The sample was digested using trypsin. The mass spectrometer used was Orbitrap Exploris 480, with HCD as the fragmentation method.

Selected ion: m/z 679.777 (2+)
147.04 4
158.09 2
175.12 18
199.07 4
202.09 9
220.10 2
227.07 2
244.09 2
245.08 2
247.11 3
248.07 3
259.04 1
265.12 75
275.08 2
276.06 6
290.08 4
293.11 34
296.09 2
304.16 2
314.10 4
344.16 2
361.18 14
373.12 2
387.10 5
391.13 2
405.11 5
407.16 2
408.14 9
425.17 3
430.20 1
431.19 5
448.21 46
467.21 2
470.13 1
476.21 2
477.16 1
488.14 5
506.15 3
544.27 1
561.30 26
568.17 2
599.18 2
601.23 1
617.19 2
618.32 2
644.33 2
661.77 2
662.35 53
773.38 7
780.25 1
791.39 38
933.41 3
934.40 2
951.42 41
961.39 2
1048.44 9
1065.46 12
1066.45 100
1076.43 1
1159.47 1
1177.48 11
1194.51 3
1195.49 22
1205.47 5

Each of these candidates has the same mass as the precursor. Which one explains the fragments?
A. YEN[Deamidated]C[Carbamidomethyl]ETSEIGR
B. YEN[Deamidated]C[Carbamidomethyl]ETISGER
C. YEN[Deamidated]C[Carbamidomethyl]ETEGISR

The answer is B.

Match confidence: 0.99
Explained peaks:
158.09,y1-17
175.12,y1
227.07,EN[Deamidated]-18 internal
245.08,EN[Deamidated] internal
248.07,N[Deamidated]C[Carbamidomethyl]-28 internal
265.12,a2
276.06,N[Deamidated]C[Carbamidomethyl] internal
290.08,C[Carbamidomethyl]E internal
293.11,b2
304.16,y2
344.16,y3-17
361.18,y3
373.12,C[Carbamidomethyl]ET-18 internal
387.10,EN[Deamidated]C[Carbamidomethyl]-18 internal
391.13,C[Carbamidomethyl]ET internal
405.11,EN[Deamidated]C[Carbamidomethyl] internal
408.14,b3
430.20,y4-18
431.19,y4-17
448.21,y4
467.21,y8-18(2+)
476.21,y8(2+)
506.15,N[Deamidated]C[Carbamidomethyl]ET internal
544.27,y5-17
561.30,y5
568.17,b4
644.33,y6-18
662.35,y6
773.38,y7-18
780.25,b6-18
791.39,y7
933.41,y8-18
934.40,y8-17
951.42,y8
1048.44,y9-18
1066.45,y9
1177.48,y10-18
1195.49,y10